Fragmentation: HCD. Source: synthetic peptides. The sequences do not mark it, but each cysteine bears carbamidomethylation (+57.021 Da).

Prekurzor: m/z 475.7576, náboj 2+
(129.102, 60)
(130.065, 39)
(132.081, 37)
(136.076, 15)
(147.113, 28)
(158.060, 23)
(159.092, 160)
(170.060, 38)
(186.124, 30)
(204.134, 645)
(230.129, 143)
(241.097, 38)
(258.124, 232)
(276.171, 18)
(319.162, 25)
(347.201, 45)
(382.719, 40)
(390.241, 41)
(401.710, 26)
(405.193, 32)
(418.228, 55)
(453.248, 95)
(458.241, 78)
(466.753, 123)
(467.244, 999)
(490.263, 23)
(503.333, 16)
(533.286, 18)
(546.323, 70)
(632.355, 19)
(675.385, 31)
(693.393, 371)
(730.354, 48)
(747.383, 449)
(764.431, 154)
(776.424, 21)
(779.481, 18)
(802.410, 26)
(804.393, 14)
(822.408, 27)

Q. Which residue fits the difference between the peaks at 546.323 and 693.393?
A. With a residue mass of 147.068, phenylalanine (F) matches the gap of 147.070.

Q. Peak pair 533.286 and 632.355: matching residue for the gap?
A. The peaks are 99.069 apart, matching valine (V) with residue mass 99.068.

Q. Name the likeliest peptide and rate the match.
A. WAFKVDGK
Estimated probability: 99%
Not ruled out: none found

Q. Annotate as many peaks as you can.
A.
- y1-H2O+, 129.102
- y1+, 147.113
- Imm-W, 159.092
- y2-H2O+, 186.124
- y2+, 204.134
- a2+, 230.129
- b2+, 258.124
- int(FK), 276.171
- y3+, 319.162
- y6++, 347.201
- y7++, 382.719
- b3+, 405.193
- y4+, 418.228
- precursor-H2O++, 466.753
- precursor-NH3++, 467.244
- int(FKVD), 490.263
- b4+, 533.286
- y5+, 546.323
- b5+, 632.355
- y6-H2O+, 675.385
- y6+, 693.393
- b6-NH3+, 730.354
- b6+, 747.383
- y7+, 764.431

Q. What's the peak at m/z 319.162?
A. The peak at m/z 319.162 is assigned to y3+, which represents the last 3 residues (DGK), charge 1+.

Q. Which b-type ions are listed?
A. b2, b3, b4, b5 and b6.